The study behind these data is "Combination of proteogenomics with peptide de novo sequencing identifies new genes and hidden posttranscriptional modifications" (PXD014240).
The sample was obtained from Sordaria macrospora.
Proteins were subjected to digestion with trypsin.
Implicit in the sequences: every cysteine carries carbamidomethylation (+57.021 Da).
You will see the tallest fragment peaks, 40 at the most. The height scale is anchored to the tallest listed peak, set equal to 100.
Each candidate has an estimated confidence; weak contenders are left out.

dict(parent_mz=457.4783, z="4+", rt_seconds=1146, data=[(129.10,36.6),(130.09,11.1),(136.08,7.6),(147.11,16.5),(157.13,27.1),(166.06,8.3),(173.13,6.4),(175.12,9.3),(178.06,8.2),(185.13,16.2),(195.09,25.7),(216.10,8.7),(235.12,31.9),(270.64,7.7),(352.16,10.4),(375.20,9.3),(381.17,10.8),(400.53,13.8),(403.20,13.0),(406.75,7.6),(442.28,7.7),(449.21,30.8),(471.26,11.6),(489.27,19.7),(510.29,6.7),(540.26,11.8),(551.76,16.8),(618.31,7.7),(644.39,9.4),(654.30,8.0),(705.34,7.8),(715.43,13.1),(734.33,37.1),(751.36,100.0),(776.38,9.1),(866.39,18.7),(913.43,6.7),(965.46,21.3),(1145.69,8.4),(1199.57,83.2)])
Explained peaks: 175.12: y1 +R | 403.20: y3 +NN | 540.26: y4 +H | 270.64: y4++ | 654.30: y5 +N | 751.36: y6 +P | 866.39: y7 +D | 965.46: y8 +V | 551.76: y9++ +H | 1199.57: y10 +P | 400.53: y10+++ | 185.13: b2 +LA | 734.33: y6-NH3 | 705.34: y12-H2O++ | 157.13: a2 | 216.10: internal-NT | 235.12: internal-PH | 352.16: internal-HVD | 449.21: internal-DPHV
First choice: LANTLDPHVDPNHNNR
Match confidence: almost certain
Also possible: nothing close
Modifications: none; Calculated mass: 1825.8820 Da; Intensity explained: 66%; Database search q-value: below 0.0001; Protein match: Uncharacterized protein (SMACR_06048, A0A8S8ZJW9); Location: 158-173